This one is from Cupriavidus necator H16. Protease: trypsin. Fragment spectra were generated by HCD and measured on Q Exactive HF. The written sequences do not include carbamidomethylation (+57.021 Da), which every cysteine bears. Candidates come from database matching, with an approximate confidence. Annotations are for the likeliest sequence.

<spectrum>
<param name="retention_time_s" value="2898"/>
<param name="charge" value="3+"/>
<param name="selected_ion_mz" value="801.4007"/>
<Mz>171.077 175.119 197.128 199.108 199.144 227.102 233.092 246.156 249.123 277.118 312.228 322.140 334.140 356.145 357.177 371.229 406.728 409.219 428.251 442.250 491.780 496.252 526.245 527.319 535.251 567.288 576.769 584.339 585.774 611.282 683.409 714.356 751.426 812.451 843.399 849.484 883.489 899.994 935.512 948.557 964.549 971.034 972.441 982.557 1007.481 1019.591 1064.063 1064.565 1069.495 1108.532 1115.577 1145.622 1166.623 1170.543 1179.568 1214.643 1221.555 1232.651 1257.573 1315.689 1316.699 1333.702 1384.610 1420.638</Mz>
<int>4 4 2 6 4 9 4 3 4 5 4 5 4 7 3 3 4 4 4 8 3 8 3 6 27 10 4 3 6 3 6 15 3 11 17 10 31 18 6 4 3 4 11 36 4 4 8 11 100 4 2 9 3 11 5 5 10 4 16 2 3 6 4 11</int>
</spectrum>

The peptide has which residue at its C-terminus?
The residue is arginine (R).

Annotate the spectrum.
y_1+ 175.12; y_2+ 246.16; y_3+ 409.22; y_4+ 496.25; y_5+ 567.29; y_6+ 714.36; y_7+ 843.40; y_8+ 972.44; y_9+ 1069.50; y_9++ 535.25; y_10+ 1170.54; y_10++ 585.77; y_11+ 1257.57; y_12+ 1420.64; b_3+ 371.23; b_4+ 428.25; b_5+ 527.32; b_6+ 584.34; b_7+ 683.41; b_8+ 812.45; b_8++ 406.73; b_9+ 883.49; b_9++ 442.25; b_10+ 982.56; b_10++ 491.78; b_11+ 1145.62; b_12+ 1232.65; b_13+ 1333.70; y_9-H2O++ 526.25; y_10-H2O++ 576.77; y_19-H2O++ 1007.48; b_10-H2O+ 964.55; b_12-H2O+ 1214.64; b_13-H2O+ 1315.69; internal TP 199.11; internal PE 227.10; internal EF-CO 249.12; internal EF 277.12; internal PEE 356.15; internal GVEA 357.18; b_13-H2O+ isotope 1316.70

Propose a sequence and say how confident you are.
KLEGVGVEAVYSTPEEFASYAR, probability 99%
Apparently also in the isolation window: SAYLM[+15.9949]AVGGAAYLVAK [z=2] - b_3+ 322.14; y_9+ 849.48; y_10+ 948.56; y_11+ 1019.59; y_12+ 1166.62